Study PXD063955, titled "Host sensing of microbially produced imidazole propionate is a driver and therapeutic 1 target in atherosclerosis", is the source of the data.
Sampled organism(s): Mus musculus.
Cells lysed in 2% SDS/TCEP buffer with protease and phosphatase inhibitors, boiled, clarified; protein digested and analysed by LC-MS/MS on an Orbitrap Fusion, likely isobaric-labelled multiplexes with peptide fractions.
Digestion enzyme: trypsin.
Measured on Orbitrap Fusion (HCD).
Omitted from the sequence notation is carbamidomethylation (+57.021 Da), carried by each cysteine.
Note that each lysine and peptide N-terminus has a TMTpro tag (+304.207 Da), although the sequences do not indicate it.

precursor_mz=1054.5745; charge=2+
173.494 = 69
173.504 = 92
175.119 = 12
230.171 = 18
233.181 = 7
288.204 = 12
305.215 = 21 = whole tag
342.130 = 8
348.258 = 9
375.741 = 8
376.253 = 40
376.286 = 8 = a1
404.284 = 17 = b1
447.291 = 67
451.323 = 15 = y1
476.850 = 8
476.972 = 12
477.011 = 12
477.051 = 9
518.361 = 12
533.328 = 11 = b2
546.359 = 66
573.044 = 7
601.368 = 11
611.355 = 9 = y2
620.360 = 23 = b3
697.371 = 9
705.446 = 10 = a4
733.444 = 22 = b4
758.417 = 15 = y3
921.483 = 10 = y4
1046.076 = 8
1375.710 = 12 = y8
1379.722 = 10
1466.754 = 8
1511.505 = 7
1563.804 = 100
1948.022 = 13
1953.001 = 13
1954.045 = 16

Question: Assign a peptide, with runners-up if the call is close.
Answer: VESLPDELYFCK (confidence 90%)
Apparently also in the isolation window: AAVPSGASTGIYEALELR [z=2] - 175.119 y1; 288.204 y2; 447.291 b2; 546.359 b3; 601.368 y5; 1379.722 y13; 1466.754 y14; 1563.804 y15